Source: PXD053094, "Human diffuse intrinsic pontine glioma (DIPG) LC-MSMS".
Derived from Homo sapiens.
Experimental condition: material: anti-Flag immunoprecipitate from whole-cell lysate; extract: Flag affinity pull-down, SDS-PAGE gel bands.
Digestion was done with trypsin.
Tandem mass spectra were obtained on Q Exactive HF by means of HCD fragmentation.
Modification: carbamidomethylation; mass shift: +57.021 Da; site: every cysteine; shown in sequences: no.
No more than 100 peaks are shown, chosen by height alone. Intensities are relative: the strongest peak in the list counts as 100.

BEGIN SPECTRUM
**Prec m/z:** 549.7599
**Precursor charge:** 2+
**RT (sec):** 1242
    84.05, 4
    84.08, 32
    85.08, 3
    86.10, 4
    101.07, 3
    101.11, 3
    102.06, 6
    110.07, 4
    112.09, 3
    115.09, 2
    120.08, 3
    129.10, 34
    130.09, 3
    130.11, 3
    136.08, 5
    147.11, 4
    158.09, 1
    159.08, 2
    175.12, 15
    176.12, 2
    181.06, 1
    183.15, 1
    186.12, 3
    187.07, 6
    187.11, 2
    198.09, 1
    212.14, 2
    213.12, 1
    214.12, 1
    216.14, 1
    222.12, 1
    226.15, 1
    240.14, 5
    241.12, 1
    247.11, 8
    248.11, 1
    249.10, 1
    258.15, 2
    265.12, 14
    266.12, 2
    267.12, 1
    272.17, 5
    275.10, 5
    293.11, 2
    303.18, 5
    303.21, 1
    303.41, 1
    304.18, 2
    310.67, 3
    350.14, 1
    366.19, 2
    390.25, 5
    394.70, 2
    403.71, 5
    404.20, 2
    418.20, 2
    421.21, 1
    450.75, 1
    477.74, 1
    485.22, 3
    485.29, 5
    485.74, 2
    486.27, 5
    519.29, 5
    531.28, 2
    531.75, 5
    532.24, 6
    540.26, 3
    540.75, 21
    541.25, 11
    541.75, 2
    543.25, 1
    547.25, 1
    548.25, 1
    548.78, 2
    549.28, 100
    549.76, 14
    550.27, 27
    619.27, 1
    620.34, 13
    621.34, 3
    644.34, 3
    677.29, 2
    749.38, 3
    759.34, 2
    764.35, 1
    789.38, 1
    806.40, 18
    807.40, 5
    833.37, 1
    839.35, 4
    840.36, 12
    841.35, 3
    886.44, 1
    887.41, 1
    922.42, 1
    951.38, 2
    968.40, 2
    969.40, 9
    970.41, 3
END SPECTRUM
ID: EYGETESKR [secure, 99%]
Modifications: none; Elemental formula: C45H71N13O19; Calculated mass: 1097.4989 Da; Matched intensity: 39%; Measured neutral mass: 1097.505 Da; Residues the ladder does not order: E1-Y2
Labelled peaks: 175.12 [y1]; 303.21 [y2]; 390.25 [y3]; 519.29 [y4]; 620.34 [y5]; 310.67 [y5²⁺]; 749.38 [y6]; 806.40 [y7]; 403.71 [y7²⁺]; 293.11 [b2]; 350.14 [b3]; 158.09 [y1-NH3]; 366.19 [y6-H2O²⁺]; 789.38 [y7-NH3]; 394.70 [y7-H2O²⁺]; 275.10 [b2-H2O]; 102.06 [a1]; 265.12 [a2]; 540.75 [precursor-H2O²⁺]; 549.76 [precursor²⁺]; 84.05 [imm(E-H2O)]; 84.08 [imm(K-NH3)]; 101.11 [imm(K)]; 112.09 [imm(R-NH3)]; 136.08 [imm(Y)]; 85.08 [imm(K-NH3) 13C]; 176.12 [y1 13C]; 266.12 [a2 13C]; 404.20 [y7²⁺ 13C]; 541.25 [precursor-H2O²⁺ 13C]; 621.34 [y5 13C]; 807.40 [y7 13C]